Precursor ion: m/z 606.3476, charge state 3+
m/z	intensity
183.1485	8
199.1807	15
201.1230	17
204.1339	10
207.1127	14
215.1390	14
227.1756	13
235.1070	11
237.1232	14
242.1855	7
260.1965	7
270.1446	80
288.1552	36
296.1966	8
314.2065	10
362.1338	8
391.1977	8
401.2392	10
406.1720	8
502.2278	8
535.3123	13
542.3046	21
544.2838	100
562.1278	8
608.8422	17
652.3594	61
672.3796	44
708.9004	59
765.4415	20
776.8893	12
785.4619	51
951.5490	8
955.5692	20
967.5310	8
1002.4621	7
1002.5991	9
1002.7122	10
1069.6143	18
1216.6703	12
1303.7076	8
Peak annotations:
- 544.2838: y5
- 672.3796: y6
- 785.4619: y7
- 955.5692: y9
- 1069.6143: y10
- 535.3123: y10++
- 1216.6703: y11
- 608.8422: y11++
- 1303.7076: y12
- 652.3594: y12++
- 708.9004: y13++
- 765.4415: y14++
- 288.1552: b3
- 401.2392: b4
- 270.1446: b3-H2O
- 199.1807: int(LL-CO)
- 201.1230: int(SL)
- 207.1127: int(SF-CO)
- 227.1756: int(LL)
- 235.1070: int(SF)
- 242.1855: int(LK)
- 296.1966: int(SLL-H2O)
- 314.2065: int(SLL)
- 406.1720: int(SFNG)
Potential peptides:
1) SSLLLSFNGILKPQSGR (secure)
Modified residues: none; Formula: C81H137N23O24; Theoretical neutral mass: 1816.0207 Da; Intensity explained: 80%; Bond coverage: 9 of 16; Protein match: Putative ABC transporter ATP-binding protein CT0391 (CT0391, Q8KFD6); Location: 47-63; Taxon: Chlorobaculum tepidum; Measured neutral mass: 1816.021 Da; Order not fixed by the main ion series: S1-L3, G9-I10, P13-R17

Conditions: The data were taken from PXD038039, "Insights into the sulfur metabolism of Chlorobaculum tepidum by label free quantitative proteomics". Species: Chlorobaculum tepidum TLS. Experimental condition: material: whole cell lysate; time: 20 hours post incubation. Cleavage enzyme: trypsin. MS/MS fragmentation: HCD.